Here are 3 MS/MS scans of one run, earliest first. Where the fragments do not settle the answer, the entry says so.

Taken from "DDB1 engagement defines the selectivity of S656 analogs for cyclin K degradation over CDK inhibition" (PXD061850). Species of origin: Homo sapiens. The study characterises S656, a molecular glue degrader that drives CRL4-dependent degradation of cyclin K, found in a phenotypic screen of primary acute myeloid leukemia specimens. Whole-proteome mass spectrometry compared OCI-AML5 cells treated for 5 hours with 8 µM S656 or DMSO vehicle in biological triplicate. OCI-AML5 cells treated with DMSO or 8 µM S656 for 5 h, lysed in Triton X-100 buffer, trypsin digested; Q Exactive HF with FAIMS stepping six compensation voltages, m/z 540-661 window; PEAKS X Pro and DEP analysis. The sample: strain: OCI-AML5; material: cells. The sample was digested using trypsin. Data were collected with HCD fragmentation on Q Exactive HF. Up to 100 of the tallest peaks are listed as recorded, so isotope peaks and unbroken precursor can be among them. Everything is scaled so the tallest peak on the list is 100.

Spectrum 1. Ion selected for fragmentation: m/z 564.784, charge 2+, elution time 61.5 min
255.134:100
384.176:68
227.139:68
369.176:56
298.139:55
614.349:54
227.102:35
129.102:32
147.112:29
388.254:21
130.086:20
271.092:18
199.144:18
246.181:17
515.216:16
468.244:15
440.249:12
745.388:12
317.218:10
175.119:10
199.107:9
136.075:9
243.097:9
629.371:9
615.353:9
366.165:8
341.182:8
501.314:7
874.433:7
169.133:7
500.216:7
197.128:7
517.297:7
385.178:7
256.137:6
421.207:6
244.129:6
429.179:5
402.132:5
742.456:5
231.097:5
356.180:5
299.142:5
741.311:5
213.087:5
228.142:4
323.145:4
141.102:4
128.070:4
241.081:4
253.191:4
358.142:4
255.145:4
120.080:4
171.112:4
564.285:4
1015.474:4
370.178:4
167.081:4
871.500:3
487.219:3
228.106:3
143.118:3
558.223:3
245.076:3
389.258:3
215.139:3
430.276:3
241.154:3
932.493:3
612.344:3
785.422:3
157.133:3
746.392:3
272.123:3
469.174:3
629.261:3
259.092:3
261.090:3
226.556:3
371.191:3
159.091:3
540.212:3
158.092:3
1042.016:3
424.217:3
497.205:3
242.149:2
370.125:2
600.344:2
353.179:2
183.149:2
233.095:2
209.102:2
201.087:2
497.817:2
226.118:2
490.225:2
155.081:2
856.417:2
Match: [+26.0157]-IDEMPEAAVK
Confidence in the match: 70%
Lower-ranked matches: something else (30%)
Ion assignments:
255.13 → b(2)
384.18 → b(3)
227.14 → a(2)
369.18 → internal PEAA
298.14 → internal PEA
614.35 → y(6)
227.10 → internal PE
129.10 → y(1)-H2O
147.11 → y(1)
388.25 → y(4)
130.09 → y(1)-NH3
246.18 → y(2)
515.22 → b(4)
468.24 → internal PEAAV
745.39 → y(7)
317.22 → y(3)
199.11 → internal PE-CO
615.35 → y(6) 13C
366.17 → b(3)-H2O
874.43 → y(8)
517.30 → y(5)
385.18 → b(3) 13C
256.14 → b(2) 13C
429.18 → internal MPEA
356.18 → a(3)
299.14 → internal PEA 13C
741.31 → b(6)
228.14 → a(2) 13C
358.14 → internal EMP
171.11 → internal AV
370.18 → internal PEAA 13C
487.22 → a(4)
228.11 → internal PE 13C
143.12 → internal AV-CO
245.08 → internal DE
389.26 → y(4) 13C
746.39 → y(7) 13C
272.12 → internal EAA
261.09 → internal EM
371.19 → internal EAAV
497.21 → b(4)-H2O
242.15 → internal AAV
233.10 → internal EM-CO
201.09 → internal EA
856.42 → y(8)-H2O

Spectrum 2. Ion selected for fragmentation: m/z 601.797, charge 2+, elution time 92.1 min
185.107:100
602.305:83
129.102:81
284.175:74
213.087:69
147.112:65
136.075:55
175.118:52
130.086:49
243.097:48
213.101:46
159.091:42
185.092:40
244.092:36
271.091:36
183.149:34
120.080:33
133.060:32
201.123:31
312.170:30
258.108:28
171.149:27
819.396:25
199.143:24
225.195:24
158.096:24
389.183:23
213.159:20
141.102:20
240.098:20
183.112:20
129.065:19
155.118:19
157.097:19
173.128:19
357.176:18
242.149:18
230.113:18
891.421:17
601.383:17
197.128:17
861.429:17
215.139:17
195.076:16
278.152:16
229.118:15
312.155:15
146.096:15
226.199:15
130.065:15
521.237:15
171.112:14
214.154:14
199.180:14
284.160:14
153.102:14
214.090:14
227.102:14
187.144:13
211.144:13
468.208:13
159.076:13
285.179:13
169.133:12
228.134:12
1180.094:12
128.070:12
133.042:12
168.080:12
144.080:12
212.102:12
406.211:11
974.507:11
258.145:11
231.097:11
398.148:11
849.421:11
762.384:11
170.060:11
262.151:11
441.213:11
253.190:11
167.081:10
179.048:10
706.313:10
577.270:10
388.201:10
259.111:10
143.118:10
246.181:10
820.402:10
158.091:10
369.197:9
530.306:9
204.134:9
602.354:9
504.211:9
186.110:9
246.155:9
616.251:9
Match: [+26.0157]-VWEQIDQMK
Confidence in the match: 85%
Lower-ranked matches: something else (15%)
Modifications: an acetaldehyde adduct on the N-terminus; Explained intensity: 22%; Stretches of unproven order: V1-W2, Q4-I5
Ion assignments:
129.10 → y(1)-H2O
284.18 → a(2)
147.11 → y(1)
130.09 → y(1)-NH3
159.09 → imm. W
312.17 → b(2)
389.18 → y(3)-NH3
891.42 → y(7)
278.15 → y(2)
521.24 → y(4)
285.18 → a(2) 13C
406.21 → y(3)
762.38 → y(6)
441.21 → b(3)
388.20 → y(3)-H2O
504.21 → y(4)-NH3

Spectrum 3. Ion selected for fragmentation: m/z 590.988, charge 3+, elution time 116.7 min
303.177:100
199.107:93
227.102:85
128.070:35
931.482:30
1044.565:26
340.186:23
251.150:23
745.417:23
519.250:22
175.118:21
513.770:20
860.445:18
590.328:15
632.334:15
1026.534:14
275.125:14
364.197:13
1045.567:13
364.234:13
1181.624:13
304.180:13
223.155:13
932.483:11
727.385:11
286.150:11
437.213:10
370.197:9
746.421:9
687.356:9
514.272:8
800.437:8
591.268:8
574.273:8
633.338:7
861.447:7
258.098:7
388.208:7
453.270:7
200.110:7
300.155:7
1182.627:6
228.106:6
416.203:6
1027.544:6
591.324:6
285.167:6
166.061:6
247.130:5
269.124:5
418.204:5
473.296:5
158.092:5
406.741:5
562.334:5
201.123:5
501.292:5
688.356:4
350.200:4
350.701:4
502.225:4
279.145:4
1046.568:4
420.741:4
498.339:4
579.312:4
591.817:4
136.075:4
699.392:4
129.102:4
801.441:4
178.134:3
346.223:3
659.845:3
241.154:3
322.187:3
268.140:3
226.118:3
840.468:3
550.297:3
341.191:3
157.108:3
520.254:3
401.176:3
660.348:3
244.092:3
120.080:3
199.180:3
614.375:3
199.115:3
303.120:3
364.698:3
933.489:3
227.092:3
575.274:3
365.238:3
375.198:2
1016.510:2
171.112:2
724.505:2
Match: [+26.0157]-AEIIHHLADLLTDQR
Confidence in the match: 90%
Lower-ranked matches: n/a
Modifications: an acetaldehyde adduct on the N-terminus; Explained intensity: 78%; Stretches of unproven order: A1-E2
Ion assignments:
303.18 → y(2)
199.11 → a(2)
227.10 → b(2)
931.48 → y(8)
1044.57 → y(9)
340.19 → b(3)
251.15 → internal IH
745.42 → y(6)
519.25 → y(4)
175.12 → y(1)
513.77 → b(9)²⁺
860.45 → y(7)
632.33 → y(5)
1026.53 → b(9)
275.13 → internal HH
364.20 → b(6)²⁺
1045.57 → y(9) 13C
364.23 → internal IIH
1181.62 → y(10)
304.18 → y(2) 13C
223.16 → internal IH-CO
932.48 → y(8) 13C
727.39 → b(6)
286.15 → y(2)-NH3
437.21 → internal HLAD
746.42 → y(6) 13C
514.27 → b(9)²⁺ 13C
633.34 → y(5) 13C
861.45 → y(7) 13C
388.21 → internal IHH
453.27 → b(4)
200.11 → a(2) 13C
300.16 → internal LAD
1182.63 → y(10) 13C
228.11 → b(2) 13C
1027.54 → b(9) 13C
285.17 → y(2)-H2O
247.13 → internal HH-CO
418.20 → y(3)
158.09 → y(1)-NH3
501.29 → internal IIHH
502.23 → y(4)-NH3
1046.57 → y(9) 13C2
420.74 → b(7)²⁺
699.39 → a(6)
659.85 → y(11)²⁺
322.19 → internal HLA
840.47 → b(7)
341.19 → b(3) 13C
157.11 → y(1)-H2O
520.25 → y(4) 13C
401.18 → y(3)-NH3
660.35 → y(11)²⁺ 13C
244.09 → internal DQ
364.70 → b(6)²⁺ 13C
933.49 → y(8) 13C2
365.24 → internal IIH 13C